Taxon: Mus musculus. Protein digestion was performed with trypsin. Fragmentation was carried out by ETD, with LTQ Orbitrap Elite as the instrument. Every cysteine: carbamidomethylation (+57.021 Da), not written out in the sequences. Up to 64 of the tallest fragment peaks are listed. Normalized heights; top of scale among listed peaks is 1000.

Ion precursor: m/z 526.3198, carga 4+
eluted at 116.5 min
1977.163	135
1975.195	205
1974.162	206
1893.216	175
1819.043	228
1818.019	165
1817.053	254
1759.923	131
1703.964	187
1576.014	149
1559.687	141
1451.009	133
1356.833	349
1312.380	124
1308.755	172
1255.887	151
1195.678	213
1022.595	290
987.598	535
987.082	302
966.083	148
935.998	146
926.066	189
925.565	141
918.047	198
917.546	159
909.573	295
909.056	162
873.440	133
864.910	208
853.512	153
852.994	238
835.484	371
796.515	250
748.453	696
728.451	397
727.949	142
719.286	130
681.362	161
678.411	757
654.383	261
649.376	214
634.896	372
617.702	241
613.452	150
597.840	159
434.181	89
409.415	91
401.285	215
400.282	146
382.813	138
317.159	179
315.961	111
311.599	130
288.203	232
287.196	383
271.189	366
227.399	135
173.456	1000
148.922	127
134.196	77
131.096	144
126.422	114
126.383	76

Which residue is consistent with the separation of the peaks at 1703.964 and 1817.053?
Taking the difference yields 113.089, in agreement with leucine or isoleucine (L/I), residue mass 113.084.

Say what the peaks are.
131.096 is z1 +K; 287.196 is z2 +R; 400.282 is z3 +L; 796.515 is z7; 634.896 is z11^2+; 678.411 is z12^2+ +S; 727.949 is z13^2+ +V; 271.189 is c2 +RP; 649.376 is c6; 748.453 is c7 +V; 835.484 is c8 +S; 597.840 is c11^2+ +VPY; 654.383 is c12^2+ +L; 1703.964 is c16; 1817.053 is c17 +L; 909.056 is c17^2+; 987.082 is c18^2+ +R; 288.203 is z2+H; 1356.833 is z12+H

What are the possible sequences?
- RPSPPPVSVPYLSPLVLRK - very high, 99%

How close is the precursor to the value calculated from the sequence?
The error is +4.2 ppm, given a calculated m/z of 526.3176.

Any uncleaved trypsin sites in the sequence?
1; cleavage was missed after R18.